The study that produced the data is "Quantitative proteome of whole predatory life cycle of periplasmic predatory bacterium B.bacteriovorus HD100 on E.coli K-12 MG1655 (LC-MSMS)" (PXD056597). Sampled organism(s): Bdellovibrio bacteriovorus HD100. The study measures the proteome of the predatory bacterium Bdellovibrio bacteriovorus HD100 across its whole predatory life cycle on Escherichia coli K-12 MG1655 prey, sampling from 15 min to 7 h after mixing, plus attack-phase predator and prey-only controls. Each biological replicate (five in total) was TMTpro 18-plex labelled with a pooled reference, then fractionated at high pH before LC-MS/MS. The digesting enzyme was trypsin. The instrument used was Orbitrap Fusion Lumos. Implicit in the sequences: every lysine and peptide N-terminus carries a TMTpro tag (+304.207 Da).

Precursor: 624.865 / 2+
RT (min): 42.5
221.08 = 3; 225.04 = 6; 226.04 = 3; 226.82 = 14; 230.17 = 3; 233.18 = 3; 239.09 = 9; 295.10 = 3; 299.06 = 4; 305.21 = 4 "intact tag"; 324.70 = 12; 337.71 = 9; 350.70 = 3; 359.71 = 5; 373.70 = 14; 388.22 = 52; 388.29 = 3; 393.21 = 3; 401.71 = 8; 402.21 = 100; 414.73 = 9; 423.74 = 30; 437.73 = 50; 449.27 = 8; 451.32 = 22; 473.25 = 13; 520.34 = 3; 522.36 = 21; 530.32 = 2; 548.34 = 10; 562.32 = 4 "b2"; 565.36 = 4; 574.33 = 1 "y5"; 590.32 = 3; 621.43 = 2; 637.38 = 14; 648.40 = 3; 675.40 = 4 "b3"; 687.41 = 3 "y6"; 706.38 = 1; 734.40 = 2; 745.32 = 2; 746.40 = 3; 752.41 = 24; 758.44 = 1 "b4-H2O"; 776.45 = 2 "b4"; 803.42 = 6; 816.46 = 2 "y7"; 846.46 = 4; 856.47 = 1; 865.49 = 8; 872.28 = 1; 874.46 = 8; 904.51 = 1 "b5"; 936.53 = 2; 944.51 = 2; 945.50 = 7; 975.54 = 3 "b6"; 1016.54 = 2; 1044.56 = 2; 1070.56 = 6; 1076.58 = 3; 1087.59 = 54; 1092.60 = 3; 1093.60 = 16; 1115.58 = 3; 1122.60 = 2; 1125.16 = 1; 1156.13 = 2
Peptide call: QEITQAVR
Est. probability: 0.90
Other contenders: -
PTMs: only the fixed ones
Formula: C47[13C]7H94N14[15N]2O17
Monoisotopic mass: 1247.7158 Da
Intensity explained: 4%
Backbone bonds with an ion: 6 of 7
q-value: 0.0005
From protein: Isoprenyl transferase (uppS, Q6MGY4)
Protein's organism: Bdellovibrio bacteriovorus
Measured neutral mass: 1247.715 Da